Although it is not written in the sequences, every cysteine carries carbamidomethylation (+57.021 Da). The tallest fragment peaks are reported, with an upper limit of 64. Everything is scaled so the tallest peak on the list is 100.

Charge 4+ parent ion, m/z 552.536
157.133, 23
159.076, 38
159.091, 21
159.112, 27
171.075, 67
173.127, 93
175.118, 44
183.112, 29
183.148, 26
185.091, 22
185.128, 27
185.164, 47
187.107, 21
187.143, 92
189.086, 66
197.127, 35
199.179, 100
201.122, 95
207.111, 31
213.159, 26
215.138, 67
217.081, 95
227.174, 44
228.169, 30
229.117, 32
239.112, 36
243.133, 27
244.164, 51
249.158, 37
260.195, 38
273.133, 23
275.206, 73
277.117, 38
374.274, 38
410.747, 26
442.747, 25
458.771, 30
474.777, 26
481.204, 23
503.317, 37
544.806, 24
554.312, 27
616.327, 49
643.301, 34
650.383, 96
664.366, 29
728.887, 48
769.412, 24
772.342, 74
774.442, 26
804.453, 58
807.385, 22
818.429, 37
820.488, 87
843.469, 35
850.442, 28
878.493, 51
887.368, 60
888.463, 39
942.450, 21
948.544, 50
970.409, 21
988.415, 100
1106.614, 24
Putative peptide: TDELREEDIGTGAGLFEVKK (confidence 0.90)
Explained intensity: 27%
Source protein: T-complex protein 1 subunit gamma (CCT3, A0A671URF2)
Position in protein: 334-353
Order not shown by the fragments: T1-D2, E3-D8, G10-T11, G12-A13, G14-L15
Annotation:
a2	189.086
b2	217.081
y2	275.206
y3	374.274
y7^2	410.747
y9^2	474.777
y4	503.317
y11-18^2	544.806
y5	650.383
y7	820.488
y9	948.544
b8-18	970.409
b8	988.415
y11	1106.614

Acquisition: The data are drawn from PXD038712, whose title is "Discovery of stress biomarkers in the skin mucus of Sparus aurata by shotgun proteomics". Sampled organism(s): Sparus aurata. Conditions of this sample: material: skin mucus; treatment: hypoxia. The peptides come from proteins digested with trypsin. Data acquired on Q Exactive.